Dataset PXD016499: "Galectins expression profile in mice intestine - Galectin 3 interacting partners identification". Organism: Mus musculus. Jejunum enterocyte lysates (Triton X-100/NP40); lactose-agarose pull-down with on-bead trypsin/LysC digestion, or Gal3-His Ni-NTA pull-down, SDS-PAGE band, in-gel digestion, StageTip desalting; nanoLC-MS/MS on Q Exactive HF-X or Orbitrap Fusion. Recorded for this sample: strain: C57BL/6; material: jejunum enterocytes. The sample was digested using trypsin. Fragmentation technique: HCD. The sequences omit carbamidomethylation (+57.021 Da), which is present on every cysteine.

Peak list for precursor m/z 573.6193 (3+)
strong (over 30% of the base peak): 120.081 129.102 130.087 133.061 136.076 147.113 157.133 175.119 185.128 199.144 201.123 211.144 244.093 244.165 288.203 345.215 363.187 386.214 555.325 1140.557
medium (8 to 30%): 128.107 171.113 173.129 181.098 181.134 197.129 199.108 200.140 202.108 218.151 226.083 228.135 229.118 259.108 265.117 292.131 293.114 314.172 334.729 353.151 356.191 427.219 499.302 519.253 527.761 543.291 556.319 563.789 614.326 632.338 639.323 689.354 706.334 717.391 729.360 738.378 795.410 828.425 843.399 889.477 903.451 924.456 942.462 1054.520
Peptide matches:
  [Acetyl]-ALSQHPTVNDDLPNR - likely, 80%
Annotated peaks:
386.214	y3
199.144	a2
175.119	y1
1140.557	y10
499.302	y4
614.326	y5
314.172	b3
729.360	y6
924.456	y8-H2O
843.399	y7
639.323	y11 2+
942.462	y8